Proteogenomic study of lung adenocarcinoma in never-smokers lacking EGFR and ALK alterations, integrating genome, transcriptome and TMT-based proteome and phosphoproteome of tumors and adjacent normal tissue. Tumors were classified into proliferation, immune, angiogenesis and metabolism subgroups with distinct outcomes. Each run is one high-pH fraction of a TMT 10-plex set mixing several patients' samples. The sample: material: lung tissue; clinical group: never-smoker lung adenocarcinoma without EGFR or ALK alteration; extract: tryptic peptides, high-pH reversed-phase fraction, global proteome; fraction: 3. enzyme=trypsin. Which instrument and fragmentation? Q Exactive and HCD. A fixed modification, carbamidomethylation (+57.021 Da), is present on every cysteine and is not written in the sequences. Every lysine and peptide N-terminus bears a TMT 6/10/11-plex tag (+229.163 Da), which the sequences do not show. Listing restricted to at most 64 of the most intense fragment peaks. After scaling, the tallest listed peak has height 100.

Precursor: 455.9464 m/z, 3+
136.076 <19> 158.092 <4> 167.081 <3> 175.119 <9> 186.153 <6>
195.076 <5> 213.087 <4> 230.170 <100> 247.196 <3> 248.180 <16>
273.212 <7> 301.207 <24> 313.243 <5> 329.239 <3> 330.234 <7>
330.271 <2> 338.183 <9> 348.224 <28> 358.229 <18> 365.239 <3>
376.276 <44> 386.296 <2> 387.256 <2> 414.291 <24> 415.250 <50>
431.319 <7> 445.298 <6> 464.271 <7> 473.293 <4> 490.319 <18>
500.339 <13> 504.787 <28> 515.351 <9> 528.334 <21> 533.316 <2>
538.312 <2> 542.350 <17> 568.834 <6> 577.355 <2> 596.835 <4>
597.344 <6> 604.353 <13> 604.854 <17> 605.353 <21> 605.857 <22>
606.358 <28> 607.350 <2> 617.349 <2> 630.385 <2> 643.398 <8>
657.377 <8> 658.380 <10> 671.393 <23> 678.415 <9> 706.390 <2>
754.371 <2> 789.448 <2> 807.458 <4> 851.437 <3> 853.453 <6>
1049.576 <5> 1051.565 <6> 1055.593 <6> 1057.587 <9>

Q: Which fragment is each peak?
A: {"y1": 376.28, "y3++": 348.22, "y6++": 533.32, "b1": 301.21, "b2": 414.29, "b3": 542.35, "b4": 671.39, "y2-NH3": 515.35, "y3-NH3": 678.42, "y4-NH3": 807.46, "a1": 273.21, "a2": 386.30, "a4": 643.40, "imm(Y)": 136.08, "tag ion": 230.17}

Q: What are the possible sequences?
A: ALQEYRK (prob. 90%)

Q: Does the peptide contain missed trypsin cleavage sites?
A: Uncut after R6; total 1.

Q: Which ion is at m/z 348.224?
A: It is y3++ at m/z 348.224: the last 3 residues (YRK), charge 2+.